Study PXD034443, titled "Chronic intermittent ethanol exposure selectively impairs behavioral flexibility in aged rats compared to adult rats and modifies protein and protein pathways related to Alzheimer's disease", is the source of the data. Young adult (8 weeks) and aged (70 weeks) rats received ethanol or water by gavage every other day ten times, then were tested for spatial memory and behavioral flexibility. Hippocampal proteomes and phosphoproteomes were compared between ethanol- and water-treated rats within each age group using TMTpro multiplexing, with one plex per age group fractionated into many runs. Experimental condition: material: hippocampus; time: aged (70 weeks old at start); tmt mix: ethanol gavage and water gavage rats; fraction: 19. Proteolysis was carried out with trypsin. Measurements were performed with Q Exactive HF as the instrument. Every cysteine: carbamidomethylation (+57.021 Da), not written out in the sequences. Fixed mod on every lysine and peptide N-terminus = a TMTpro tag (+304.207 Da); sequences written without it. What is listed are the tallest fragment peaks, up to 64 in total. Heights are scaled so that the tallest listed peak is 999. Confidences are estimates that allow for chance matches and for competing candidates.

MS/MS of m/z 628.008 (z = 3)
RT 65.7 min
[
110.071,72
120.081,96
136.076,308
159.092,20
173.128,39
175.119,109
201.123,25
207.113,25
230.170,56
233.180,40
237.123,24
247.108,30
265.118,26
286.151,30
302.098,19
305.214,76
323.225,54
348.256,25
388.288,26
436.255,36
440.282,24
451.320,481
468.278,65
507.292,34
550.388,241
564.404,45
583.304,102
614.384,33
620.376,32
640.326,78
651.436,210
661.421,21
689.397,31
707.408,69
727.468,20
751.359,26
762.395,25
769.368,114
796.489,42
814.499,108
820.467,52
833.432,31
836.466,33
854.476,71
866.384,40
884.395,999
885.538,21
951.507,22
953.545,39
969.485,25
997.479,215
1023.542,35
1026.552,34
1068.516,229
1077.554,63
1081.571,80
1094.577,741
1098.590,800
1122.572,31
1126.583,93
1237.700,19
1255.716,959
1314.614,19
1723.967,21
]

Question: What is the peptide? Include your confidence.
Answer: YDGEDLAYTVK
Certainty: firm

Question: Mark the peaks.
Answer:
- 451.320: y1
- 550.388: y2
- 651.436: y3
- 814.499: y4
- 885.538: y5
- 468.278: b1
- 583.304: b2
- 640.326: b3
- 769.368: b4
- 884.395: b5
- 997.479: b6
- 1068.516: b7
- 796.489: y4-H2O
- 751.359: b4-H2O
- 866.384: b5-H2O
- 1314.614: b9-H2O
- 440.282: a1
- 969.485: a6
- 173.128: internal TV-CO
- 201.123: internal TV
- 237.123: internal YT-CO
- 247.108: internal YT-H2O
- 265.118: internal YT
- 302.098: internal DGE
- 136.076: Imm-Y
- 305.214: intact tag

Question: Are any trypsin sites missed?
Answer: The peptide contains none.

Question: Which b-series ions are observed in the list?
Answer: b1, b2, b3, b4, b5, b6 and b7.